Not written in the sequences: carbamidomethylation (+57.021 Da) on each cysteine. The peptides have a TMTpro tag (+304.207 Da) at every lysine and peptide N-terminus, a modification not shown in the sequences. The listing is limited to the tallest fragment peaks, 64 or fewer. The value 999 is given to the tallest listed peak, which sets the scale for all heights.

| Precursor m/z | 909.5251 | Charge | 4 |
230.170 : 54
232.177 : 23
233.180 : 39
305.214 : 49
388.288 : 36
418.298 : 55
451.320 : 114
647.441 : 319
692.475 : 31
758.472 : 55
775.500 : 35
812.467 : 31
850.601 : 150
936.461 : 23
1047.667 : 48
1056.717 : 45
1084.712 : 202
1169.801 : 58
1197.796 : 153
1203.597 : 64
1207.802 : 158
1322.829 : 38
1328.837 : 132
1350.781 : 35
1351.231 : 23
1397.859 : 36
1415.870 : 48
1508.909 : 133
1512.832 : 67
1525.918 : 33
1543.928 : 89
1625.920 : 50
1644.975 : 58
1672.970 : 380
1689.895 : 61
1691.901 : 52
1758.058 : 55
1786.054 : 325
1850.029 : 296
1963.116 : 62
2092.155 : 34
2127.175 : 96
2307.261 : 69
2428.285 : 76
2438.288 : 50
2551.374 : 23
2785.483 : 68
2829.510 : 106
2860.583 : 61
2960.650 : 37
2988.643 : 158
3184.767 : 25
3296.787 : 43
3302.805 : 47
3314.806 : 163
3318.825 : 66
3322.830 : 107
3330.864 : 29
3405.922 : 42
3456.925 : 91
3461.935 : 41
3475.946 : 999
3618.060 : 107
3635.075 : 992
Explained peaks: 305.214: cleaved tag; 418.298: b1+; 451.320: y1+; 647.441: y3+; 758.472: y4-NH3+; 775.500: y4+; 812.467: y8++; 850.601: b2+; 1056.717: a4+; 1084.712: b4+; 1169.801: a5+; 1197.796: b5+; 1207.802: y5+; 1322.829: y6+; 1328.837: b6+; 1397.859: b7-H2O+; 1415.870: b7+; 1508.909: y7+; 1525.918: b8-H2O+; 1543.928: b8+; 1644.975: a9+; 1672.970: b9+; 1758.058: a10+; 1786.054: b10+; 1850.029: y10+; 1963.116: y11+; 2092.155: y12+; 2127.175: b13+; 2307.261: y14+; 2428.285: b15+; 2438.288: y15+; 2551.374: y16+; 2785.483: y18+; 2860.583: b16+; 2960.650: a17+; 2988.643: b17+; 3184.767: b19+; 3635.075: prec+
Best candidate: IKPHLMSQELPEDWDKQPVK
Certainty: 99%
Other contenders: none in contention
Modified residues: only the fixed ones; Molecular formula: C141[13C]28H272N32[15N]8O44S; Calculated monoisotopic mass: 3634.0699 Da; Mass error: +0.4 ppm; Share of listed intensity explained: 66%; Bonds covered: 16 of 19; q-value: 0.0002; Protein: Protein disulfide-isomerase (P4hb, P04785); Location: 353-372; Precursor neutral mass: 3634.071 Da

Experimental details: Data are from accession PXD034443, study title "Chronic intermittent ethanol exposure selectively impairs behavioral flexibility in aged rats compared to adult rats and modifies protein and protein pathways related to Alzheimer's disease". Species: Rattus norvegicus. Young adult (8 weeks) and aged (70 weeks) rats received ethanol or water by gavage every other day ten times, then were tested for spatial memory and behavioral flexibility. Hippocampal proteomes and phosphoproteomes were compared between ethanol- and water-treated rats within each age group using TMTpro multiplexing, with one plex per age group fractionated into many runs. Recorded for this sample: material: hippocampus; time: aged (70 weeks old at start); tmt mix: ethanol gavage and water gavage rats; fraction: 12. Proteins were proteolysed with trypsin. Spectrometer: Q Exactive HF.